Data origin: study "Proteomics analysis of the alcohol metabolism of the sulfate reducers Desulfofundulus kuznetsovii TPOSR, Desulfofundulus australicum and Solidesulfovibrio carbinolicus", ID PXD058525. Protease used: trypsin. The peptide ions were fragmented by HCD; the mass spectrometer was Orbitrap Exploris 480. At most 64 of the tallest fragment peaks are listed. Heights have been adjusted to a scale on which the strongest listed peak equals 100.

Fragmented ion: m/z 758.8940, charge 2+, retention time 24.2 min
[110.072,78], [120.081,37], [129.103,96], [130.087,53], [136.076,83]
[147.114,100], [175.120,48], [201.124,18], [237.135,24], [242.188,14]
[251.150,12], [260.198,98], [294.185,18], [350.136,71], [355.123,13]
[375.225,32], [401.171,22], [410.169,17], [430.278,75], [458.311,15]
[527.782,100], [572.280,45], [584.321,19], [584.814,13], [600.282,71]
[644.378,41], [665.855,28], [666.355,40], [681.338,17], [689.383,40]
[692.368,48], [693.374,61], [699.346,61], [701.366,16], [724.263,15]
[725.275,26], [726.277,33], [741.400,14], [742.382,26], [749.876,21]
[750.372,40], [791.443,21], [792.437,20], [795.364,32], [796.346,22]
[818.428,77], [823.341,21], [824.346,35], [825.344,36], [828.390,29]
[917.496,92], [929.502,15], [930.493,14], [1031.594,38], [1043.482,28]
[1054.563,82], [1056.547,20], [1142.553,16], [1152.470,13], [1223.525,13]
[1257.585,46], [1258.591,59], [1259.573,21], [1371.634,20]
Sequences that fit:
1) ADYLHVESAGVDLK | 99%
Chemical formula: C67H105N17O23; Precursor mass error: +10.9 ppm; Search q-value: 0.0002; Protein: Aminopeptidase (C3Y92_09925, A0A4P6HLP9); Location: 202-215; Neutral mass: 1515.773 Da
Peak labels:
- 147.114: y1
- 260.198: y2
- 375.225: y3
- 689.383: y7
- 818.428: y8
- 917.496: y9
- 1054.563: y10
- 527.782: y10(2+)
- 584.321: y11(2+)
- 665.855: y12(2+)
- 350.136: b3
- 600.282: b5
- 699.346: b6
- 828.390: b7
- 1043.482: b10
- 1142.553: b11
- 1257.585: b12
- 129.103: y1-H2O
- 130.087: y1-NH3
- 242.188: y2-H2O
- 681.338: b6-H2O
- 749.876: precursor-H2O(2+)
- 750.372: precursor-NH3(2+)
- 237.135: int. HV
- 251.150: int. LH
- 110.072: imm. H
- 136.076: imm. Y
- 666.355: y12(2+) iso1
- 1258.591: b12 iso1